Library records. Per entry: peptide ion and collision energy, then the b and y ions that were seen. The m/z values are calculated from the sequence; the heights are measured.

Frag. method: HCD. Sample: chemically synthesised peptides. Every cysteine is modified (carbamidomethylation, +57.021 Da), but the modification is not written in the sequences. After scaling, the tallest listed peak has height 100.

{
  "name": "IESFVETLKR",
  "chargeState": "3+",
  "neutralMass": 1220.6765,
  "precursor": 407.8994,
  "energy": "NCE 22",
  "mz": [175.1190, 243.1339, 259.1765, 303.2139, 323.6978, 373.2320, 416.2980, 446.7662, 490.2822, 517.3456, 554.8035, 646.3882, 745.4567, 892.5251],
  "int": [2, 19, 1, 1, 1, 8, 2, 9, 100, 5, 55, 12, 9, 1],
  "ion": ["y1", "b2", "y4 2+", "y2", "y5 2+", "y6 2+", "y3", "y7 2+", "y8 2+", "y4", "y9 2+", "y5", "y6", "y7"]
}

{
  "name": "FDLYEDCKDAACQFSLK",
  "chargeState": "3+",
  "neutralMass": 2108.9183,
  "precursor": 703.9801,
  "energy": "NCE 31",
  "mz": [147.1128, 260.1969, 263.1026, 347.2289, 376.1867, 391.6969, 494.2973, 584.2950, 622.3559, 664.3103, 668.2926, 721.8238, 782.3865, 786.3451, 853.4236, 867.8767, 924.4188, 981.9323, 982.4137, 1039.4877, 1167.5826, 1327.6133, 1442.6403],
  "int": [22, 12, 100, 23, 26, 3, 17, 8, 12, 40, 7, 28, 32, 46, 29, 74, 74, 39, 36, 51, 12, 4, 4],
  "ion": ["y1", "y2", "b2", "y3", "b3", "y6 2+", "y4", "y10 2+", "y5", "y11 2+", "b5", "y12 2+", "y6", "y13 2+", "y7", "y14 2+", "y15 2+", "y16 2+", "b16 2+", "y9", "y10", "y11", "y12"]
}

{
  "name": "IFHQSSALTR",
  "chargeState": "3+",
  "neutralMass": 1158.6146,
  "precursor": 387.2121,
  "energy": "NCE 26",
  "mz": [175.1190, 195.1290, 276.1666, 307.1583, 389.2507, 398.2187, 450.2383, 460.2878, 523.7725, 526.2772, 547.3198, 613.3093, 634.3519, 700.3413, 762.4105, 771.3784],
  "int": [26, 7, 69, 3, 96, 18, 71, 79, 84, 10, 49, 8, 47, 7, 100, 8],
  "ion": ["y1", "y3 2+", "y2", "b5 2+", "y3", "b3", "y8 2+", "y4", "y9 2+", "b4", "y5", "b5", "y6", "b6", "y7", "b7"]
}

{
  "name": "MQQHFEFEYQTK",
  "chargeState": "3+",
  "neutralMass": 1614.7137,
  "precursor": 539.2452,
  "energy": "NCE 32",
  "mz": [147.1128, 248.1605, 260.1064, 263.1155, 270.1448, 336.6497, 376.2191, 388.1649, 401.1711, 408.2003, 474.7053, 525.2238, 539.2824, 614.7853, 620.7582, 668.3250, 672.2922, 678.8146, 742.8439, 801.3348, 815.3934, 944.4360, 948.4033, 1077.4458, 1091.5044, 1228.5634, 1240.5092],
  "int": [37, 92, 37, 7, 2, 5, 29, 12, 15, 3, 3, 53, 100, 73, 2, 63, 20, 7, 15, 39, 98, 64, 10, 10, 68, 22, 2],
  "ion": ["y1", "y2", "b2", "b4 2+", "y4 2+", "b5 2+", "y3", "b3", "b6 2+", "y6 2+", "b7 2+", "b4", "y4", "y9 2+", "b9 2+", "y5", "b5", "y10 2+", "y11 2+", "b6", "y6", "y7", "b7", "b8", "y8", "y9", "b9"]
}

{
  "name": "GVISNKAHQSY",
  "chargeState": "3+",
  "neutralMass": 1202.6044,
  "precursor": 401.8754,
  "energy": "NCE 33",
  "mz": [157.0972, 182.0812, 269.1132, 367.1850, 397.1718, 424.2065, 467.7225, 524.2645, 534.2307, 605.2678, 733.3628, 847.4057, 934.4377],
  "int": [63, 100, 64, 11, 22, 31, 86, 23, 64, 46, 46, 36, 78],
  "ion": ["b2", "y1", "y2", "y6 2+", "y3", "y7 2+", "y8 2+", "y9 2+", "y4", "y5", "y6", "y7", "y8"]
}

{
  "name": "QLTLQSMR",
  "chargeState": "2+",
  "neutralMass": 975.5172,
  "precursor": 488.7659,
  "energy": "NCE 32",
  "mz": [175.1190, 242.1499, 261.1287, 306.1594, 317.6707, 343.1976, 368.1945, 393.1915, 521.2501, 634.3341, 735.3818, 848.4658],
  "int": [31, 13, 1, 6, 4, 6, 1, 45, 73, 36, 100, 9],
  "ion": ["y1", "b2", "y4 2+", "y2", "y5 2+", "b3", "y6 2+", "y3", "y4", "y5", "y6", "y7"]
}

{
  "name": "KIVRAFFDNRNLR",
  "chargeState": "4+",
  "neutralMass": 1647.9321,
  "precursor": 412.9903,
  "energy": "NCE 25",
  "mz": [175.1190, 336.6986, 402.2459, 467.7463, 469.9250, 489.2820, 507.6197, 576.7991],
  "int": [2, 100, 1, 2, 27, 22, 75, 1],
  "ion": ["y1", "y5 2+", "y3", "y7 2+", "y11 3+", "b8 2+", "y12 3+", "y9 2+"]
}

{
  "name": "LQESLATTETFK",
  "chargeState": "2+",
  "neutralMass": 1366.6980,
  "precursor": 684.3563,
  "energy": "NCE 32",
  "mz": [147.1128, 242.1499, 294.1812, 371.1925, 395.2289, 458.2245, 524.2715, 625.3192, 726.3668, 797.4039, 910.4880, 997.5201, 1126.5626],
  "int": [8, 81, 11, 16, 17, 5, 10, 20, 38, 70, 23, 57, 100],
  "ion": ["y1", "b2", "y2", "b3", "y3", "b4", "y4", "y5", "y6", "y7", "y8", "y9", "y10"]
}